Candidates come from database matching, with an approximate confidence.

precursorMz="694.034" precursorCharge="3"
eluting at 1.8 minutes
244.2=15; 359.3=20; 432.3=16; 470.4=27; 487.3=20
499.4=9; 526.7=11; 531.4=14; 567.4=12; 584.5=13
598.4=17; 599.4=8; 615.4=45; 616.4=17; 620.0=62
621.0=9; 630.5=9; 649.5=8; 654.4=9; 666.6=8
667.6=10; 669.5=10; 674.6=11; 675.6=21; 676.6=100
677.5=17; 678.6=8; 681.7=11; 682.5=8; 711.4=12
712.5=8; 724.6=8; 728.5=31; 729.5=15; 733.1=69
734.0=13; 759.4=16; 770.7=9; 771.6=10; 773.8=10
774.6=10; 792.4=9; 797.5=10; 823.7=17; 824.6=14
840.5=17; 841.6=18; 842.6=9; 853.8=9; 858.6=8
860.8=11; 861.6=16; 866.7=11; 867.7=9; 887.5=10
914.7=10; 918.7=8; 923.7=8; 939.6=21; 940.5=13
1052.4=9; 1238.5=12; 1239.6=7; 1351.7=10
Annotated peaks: 359.3 (y3 +DPK), 487.3 (y4 +Q), 729.5 (y6 +LE), 567.4 (b5), 654.4 (b6 +S), 840.5 (b8 +DA), 939.6 (b9 +V), 470.4 (b9++), 584.5 (b11++ +LD), 620.0 (b12++ +A), 676.6 (b13++ +I), 733.1 (b14++ +L), 797.5 (b15++ +E), 861.6 (b16++ +Q), 711.4 (y6-H2O), 667.6 (b13-H2O++), 244.2 (y2 or y4++), 940.5 (b9 iso1)
Peptide candidates:
#1 [Delta:H(2)C(2)]-IADQISDAVLDAILEQDPK [80%]

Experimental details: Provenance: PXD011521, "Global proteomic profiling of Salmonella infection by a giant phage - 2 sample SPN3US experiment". Proteolytic enzyme: trypsin. Instrument for these spectra: LTQ Orbitrap Velos. Expect fragment mass errors of up to 0.5 m/z.